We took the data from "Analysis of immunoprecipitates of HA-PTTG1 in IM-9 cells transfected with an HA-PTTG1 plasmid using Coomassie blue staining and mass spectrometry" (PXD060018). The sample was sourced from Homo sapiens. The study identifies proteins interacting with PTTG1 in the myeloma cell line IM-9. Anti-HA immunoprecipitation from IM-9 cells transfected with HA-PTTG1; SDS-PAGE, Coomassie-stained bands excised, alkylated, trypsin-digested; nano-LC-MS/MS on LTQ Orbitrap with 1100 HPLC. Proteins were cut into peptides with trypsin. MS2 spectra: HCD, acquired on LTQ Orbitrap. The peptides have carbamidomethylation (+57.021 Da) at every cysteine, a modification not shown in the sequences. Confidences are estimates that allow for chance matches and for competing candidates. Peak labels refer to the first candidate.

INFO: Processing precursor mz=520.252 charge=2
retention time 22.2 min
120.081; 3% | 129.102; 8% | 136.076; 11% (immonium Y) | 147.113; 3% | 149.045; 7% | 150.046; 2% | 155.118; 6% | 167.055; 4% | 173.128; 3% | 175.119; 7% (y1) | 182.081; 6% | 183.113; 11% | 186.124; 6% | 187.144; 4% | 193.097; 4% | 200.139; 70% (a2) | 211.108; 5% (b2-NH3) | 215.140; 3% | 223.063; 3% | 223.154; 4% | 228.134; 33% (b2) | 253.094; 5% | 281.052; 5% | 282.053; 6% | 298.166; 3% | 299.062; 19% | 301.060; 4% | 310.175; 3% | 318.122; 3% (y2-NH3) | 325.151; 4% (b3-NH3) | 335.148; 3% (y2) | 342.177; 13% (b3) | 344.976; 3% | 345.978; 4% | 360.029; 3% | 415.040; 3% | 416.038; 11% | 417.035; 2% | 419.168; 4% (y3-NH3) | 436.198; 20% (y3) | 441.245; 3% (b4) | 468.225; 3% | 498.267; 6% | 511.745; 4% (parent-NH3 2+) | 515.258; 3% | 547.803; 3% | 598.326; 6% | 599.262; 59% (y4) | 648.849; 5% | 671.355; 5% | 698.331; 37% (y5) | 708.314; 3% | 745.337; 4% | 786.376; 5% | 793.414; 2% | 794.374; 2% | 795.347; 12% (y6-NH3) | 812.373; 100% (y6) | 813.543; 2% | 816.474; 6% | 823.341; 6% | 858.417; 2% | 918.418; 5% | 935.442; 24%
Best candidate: NLNVYTCR
Conf.: 99%
PTMs: only the fixed ones
Molecular formula: C43H70N14O14S
Calculated monoisotopic mass: 1038.4917 Da
Share of listed intensity explained: 62%
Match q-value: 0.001
Precursor neutral mass: 1038.489 Da
Cleavage: one end was not made by the enzyme
Order not fixed by the main ion series: N1-L2